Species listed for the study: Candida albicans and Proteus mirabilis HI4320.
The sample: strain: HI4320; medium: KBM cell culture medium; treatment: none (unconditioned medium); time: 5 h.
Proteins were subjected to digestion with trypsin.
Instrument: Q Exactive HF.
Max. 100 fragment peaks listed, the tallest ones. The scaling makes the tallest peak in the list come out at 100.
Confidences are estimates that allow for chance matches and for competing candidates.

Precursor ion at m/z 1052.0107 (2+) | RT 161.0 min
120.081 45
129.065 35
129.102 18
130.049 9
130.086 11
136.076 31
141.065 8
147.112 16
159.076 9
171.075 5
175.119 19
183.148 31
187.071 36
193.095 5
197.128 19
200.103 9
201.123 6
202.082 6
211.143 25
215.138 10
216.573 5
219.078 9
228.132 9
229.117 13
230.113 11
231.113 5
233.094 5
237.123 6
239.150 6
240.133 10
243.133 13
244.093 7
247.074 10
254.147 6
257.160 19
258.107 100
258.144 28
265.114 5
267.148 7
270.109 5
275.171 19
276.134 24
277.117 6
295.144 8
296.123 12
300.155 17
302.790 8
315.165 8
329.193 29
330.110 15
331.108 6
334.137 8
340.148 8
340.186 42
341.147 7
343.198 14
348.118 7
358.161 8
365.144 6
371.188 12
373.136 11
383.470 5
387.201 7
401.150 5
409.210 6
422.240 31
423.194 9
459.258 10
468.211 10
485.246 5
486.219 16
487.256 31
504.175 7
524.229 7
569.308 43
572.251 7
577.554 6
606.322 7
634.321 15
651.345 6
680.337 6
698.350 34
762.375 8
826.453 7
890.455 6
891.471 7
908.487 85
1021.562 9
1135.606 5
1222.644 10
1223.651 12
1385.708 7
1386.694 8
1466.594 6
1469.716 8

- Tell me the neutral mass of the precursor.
  The neutral mass is 2102.007 Da, from (m/z − 1.00728) × 2.

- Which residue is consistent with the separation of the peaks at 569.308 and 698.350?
  The step is 129.042; glutamate (E) has residue mass 129.043 and matches it.

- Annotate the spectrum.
  imm F (120.08); b2 (129.07); y1-H2O (129.10); y1-NH3 (130.09); imm Y (136.08); y1 (147.11); internal GE-CO (159.08); internal LP-CO (183.15); internal GE (187.07); internal ID-CO (201.12); internal SN (202.08); internal LP (211.14); internal EI-CO (215.14); internal DM-CO (219.08); internal NL (228.13); internal ID (229.12); a3 (230.11); internal MT (233.09); internal EI (243.13); internal DM (247.07); y2-H2O (257.16); b3 (258.11); y2-NH3 (258.14); internal FF-CO (267.15); y2 (275.17); internal FQ (276.13); internal EF (277.12); internal FF (295.14); internal GEI (300.16); internal SNL (315.17); internal EID-H2O (340.15); internal PIE (340.19); a4 (343.20); internal EID (358.16); internal YSN (365.14); b4 (371.19); y3 (422.24); b5-H2O (468.21); b5 (486.22); internal PIEF (487.26); y4 (569.31); internal PIEFF (634.32); y5-H2O (680.34); y5 (698.35); internal PIEFFQ (762.38); y7 (908.49); y8 (1021.56); y9 (1135.61); y10 (1222.64); y10 13C (1223.65); y11 (1385.71); y12-NH3 (1469.72)

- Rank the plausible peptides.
  AGEIDMTYSNLPIEFFQK
Match probability: 99%

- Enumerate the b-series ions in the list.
  b2, b3, b4 and b5.

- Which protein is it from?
  Periplasmic oligopeptide-binding protein OppA (oppA, B4EXB0, Proteus mirabilis), residues 265 to 282.